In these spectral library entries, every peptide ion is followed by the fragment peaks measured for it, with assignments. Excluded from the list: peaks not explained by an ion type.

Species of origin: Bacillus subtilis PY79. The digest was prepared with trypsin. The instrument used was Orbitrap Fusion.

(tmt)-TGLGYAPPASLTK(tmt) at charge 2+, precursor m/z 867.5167
• 136.076:2 imm Y
• 141.103:2 internal-AP-CO
• 169.097:3 internal-AP
• 230.171:59 tag ion
• 256.130:3 internal-PAS
• 266.150:5 internal-APP
• 303.224:7 a1
• 331.219:12 b1
• 353.183:6 internal-PPAS
• 360.246:3 a2
• 376.277:25 y1
• 388.240:21 b2
• 423.270:3 y6²⁺
• 466.268:6 internal-PPASL
• 473.330:21 a3
• 477.325:23 y2
• 501.325:20 b3
• 558.346:50 b4
• 567.316:4 internal-PPASLT
• 590.410:10 y3
• 659.430:2 y4-H2O
• 677.441:18 y4
• 693.415:54 a5
• 721.410:67 b5
• 748.478:7 y5
• 764.452:22 a6
• 792.448:55 b6
• 827.521:2 y6-H2O
• 845.531:33 y6
• 889.502:3 b7
• 924.575:9 y7-H2O
• 942.584:100 y7
• 1013.621:15 y8
• 1057.594:2 b9
• 1144.619:4 b10
• 1233.708:7 y10
• 1734.020:37 parent
Certainty: 0.99

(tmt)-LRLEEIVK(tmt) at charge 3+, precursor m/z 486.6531
• 102.055:3 imm E
• 230.171:10 tag ion
• 315.260:1 a1
• 343.255:2 b1
• 376.277:18 y1
• 457.335:2 y2-H2O
• 475.346:20 y2
• 482.330:7 b2-NH3
• 499.356:5 b2
• 584.445:1 a3
• 588.430:7 y3
• 595.415:7 b3-NH3
• 699.463:2 y4-H2O
• 713.488:6 a4
• 717.473:5 y4
• 724.458:10 b4-NH3
• 741.485:8 b4
• 828.505:1 y5-H2O
• 842.532:16 a5
• 846.516:2 y5
• 853.501:14 b5-NH3
• 870.527:26 b5
• 955.616:8 a6
• 959.599:3 y6
• 966.584:3 b6-NH3
• 983.612:12 b6
• 1054.684:9 a7
• 1082.680:8 b7
• 1098.674:2 y7-NH3
• 1457.949:100 parent
Certainty: 0.99

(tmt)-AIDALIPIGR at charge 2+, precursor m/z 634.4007
• 175.119:22 y1
• 230.171:100 tag ion
• 273.213:8 a1
• 301.208:18 b1
• 414.292:10 b2
• 425.252:11 y4-NH3
• 442.279:10 y4
• 529.320:29 b3
• 600.357:14 b4
• 713.442:19 b5
• 739.485:50 y7
• 826.527:12 b6
• 854.512:20 y8
• 967.596:9 y9
Certainty: 0.99